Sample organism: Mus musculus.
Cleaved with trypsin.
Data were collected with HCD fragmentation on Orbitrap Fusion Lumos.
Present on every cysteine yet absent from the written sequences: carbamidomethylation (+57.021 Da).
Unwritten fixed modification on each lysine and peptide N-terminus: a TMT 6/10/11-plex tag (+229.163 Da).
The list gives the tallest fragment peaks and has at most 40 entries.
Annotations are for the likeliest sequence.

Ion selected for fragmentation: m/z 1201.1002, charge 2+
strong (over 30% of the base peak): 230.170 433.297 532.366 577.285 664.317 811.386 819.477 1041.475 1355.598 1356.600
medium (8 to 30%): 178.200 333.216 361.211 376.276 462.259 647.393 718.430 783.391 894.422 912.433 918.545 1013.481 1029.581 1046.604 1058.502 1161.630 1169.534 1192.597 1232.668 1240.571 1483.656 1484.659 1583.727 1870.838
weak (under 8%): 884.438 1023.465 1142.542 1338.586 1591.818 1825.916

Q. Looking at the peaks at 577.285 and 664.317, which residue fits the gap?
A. The observed gap, 87.032, agrees with the residue mass of serine (S), 87.032.

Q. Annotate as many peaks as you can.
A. {"376.28": "y1", "433.30": "y2", "532.37": "y3", "647.39": "y4", "718.43": "y5", "819.48": "y6", "918.55": "y7", "1046.60": "y8", "1161.63": "y9", "1232.67": "y10", "361.21": "b1", "462.26": "b2", "577.29": "b3", "664.32": "b4", "811.39": "b5", "912.43": "b6", "1041.48": "b7", "1169.53": "b8", "1240.57": "b9", "1355.60": "b10", "1483.66": "b11", "1029.58": "y8-NH3", "894.42": "b6-H2O", "1023.47": "b7-H2O", "333.22": "a1", "783.39": "a5", "884.44": "a6", "1013.48": "a7", "1192.60": "parent-NH3++", "230.17": "tag ion", "1356.60": "b10 isotope", "1484.66": "b11 isotope"}

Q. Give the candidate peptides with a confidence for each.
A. MTDSFTEQADQVTADVGK (99%)

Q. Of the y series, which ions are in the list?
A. y1, y2, y3, y4, y5, y6, y7, y8, y9 and y10.